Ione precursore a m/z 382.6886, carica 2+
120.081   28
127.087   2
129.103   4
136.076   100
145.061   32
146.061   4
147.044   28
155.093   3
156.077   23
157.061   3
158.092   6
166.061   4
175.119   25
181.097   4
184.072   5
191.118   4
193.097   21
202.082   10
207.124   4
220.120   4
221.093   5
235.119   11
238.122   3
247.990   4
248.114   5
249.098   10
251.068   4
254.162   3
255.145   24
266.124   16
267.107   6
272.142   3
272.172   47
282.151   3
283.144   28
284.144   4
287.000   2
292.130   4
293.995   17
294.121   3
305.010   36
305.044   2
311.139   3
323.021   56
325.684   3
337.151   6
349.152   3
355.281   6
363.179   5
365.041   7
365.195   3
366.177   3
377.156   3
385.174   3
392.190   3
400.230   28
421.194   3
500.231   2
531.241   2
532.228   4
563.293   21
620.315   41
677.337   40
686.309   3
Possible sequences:
#1 SGGYQPR (99%)
Molecular formula: C32H49N11O11; Error: +1.8 ppm; Matched intensity: 52%; Backbone bonds with an ion: 6 of 6; Order taken from the database: none
Interpreted peaks:
m/z 175.119: y1
m/z 272.172: y2
m/z 400.230: y3
m/z 563.293: y4
m/z 282.151: y4^2
m/z 620.315: y5
m/z 677.337: y6
m/z 145.061: b2
m/z 202.082: b3
m/z 158.092: y1-NH3
m/z 254.162: y2-H2O
m/z 255.145: y2-NH3
m/z 184.072: b3-H2O
m/z 193.097: int(GY-CO)
m/z 221.093: int(GY)
m/z 292.130: int(YQ)
m/z 349.152: int(GYQ)
m/z 136.076: Y immonium

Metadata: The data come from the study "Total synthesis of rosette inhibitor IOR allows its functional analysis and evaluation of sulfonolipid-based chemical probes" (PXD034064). Protease for the digest: trypsin.